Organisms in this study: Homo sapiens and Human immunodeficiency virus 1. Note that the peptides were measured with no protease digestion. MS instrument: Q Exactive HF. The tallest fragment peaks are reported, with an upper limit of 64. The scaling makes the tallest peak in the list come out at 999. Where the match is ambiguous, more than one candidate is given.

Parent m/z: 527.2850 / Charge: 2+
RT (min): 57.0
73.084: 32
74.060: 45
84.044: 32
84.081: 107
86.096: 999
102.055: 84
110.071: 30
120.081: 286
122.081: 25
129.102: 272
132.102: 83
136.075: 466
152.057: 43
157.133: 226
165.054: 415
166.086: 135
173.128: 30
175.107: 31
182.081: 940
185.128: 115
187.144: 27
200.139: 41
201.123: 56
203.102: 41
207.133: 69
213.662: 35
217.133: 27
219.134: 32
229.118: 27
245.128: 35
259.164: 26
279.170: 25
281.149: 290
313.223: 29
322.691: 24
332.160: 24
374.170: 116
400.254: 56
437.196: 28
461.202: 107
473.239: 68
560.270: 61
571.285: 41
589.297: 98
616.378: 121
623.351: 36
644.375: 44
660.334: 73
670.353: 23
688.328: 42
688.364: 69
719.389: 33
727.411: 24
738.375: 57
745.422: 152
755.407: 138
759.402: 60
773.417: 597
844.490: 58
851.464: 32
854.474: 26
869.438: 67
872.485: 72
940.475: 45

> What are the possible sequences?
IAKSPFEVY
Estimated probability: 0.99

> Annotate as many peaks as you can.
| m/z | ion |
|---|---|
| 182.081 | y1 |
| 281.149 | y2 |
| 869.438 | y7 |
| 940.475 | y8 |
| 185.128 | b2 |
| 313.223 | b3 |
| 400.254 | b4 |
| 644.375 | b6 |
| 322.691 | b6^2 |
| 773.417 | b7 |
| 872.485 | b8 |
| 755.407 | b7-H2O |
| 854.474 | b8-H2O |
| 157.133 | a2 |
| 616.378 | a6 |
| 745.422 | a7 |
| 844.490 | a8 |
| 200.139 | internal AK |
| 201.123 | internal EV-CO |
| 217.133 | internal PF-CO |
| 229.118 | internal EV |
| 245.128 | internal PF |
| 332.160 | internal SPF |
| 374.170 | internal PFE |
| 461.202 | internal SPFE |
| 473.239 | internal PFEV |
| 84.044 | imm. E-H2O |
| 84.081 | imm. K-NH3 |
| 86.096 | imm. L/I |
| 102.055 | imm. E |
| 120.081 | imm. F |
| 136.075 | imm. Y |